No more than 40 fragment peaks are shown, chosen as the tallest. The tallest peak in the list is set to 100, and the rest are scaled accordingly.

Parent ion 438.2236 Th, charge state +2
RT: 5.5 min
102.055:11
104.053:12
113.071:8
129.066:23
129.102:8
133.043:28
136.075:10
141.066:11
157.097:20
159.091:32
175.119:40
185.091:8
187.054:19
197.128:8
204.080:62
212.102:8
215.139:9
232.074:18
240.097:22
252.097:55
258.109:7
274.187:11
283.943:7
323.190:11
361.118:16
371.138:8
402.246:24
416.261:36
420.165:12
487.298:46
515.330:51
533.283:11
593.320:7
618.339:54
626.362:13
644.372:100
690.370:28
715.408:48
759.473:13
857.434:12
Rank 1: C[Carbamidomethyl]AELQVR
Estimated probability: 98%
Alternative assignments: nothing close
Chemical formula: C35H62N12O12S; Error: -0.5 ppm; Cleavages seen: 6 of 6
Labelled peaks: [(102.055, "immonium E"), (133.043, "a1"), (175.119, "y1"), (204.080, "a2"), (232.074, "b2"), (274.187, "y2"), (361.118, "b3"), (402.246, "y3"), (515.330, "y4"), (626.362, "y5-H2O"), (644.372, "y5"), (715.408, "y6")]

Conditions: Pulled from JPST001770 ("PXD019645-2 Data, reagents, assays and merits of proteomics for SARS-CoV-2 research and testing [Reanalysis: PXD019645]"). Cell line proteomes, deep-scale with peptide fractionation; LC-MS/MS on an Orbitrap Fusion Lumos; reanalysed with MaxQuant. The protease here was trypsin. MS/MS acquired on Orbitrap Fusion Lumos.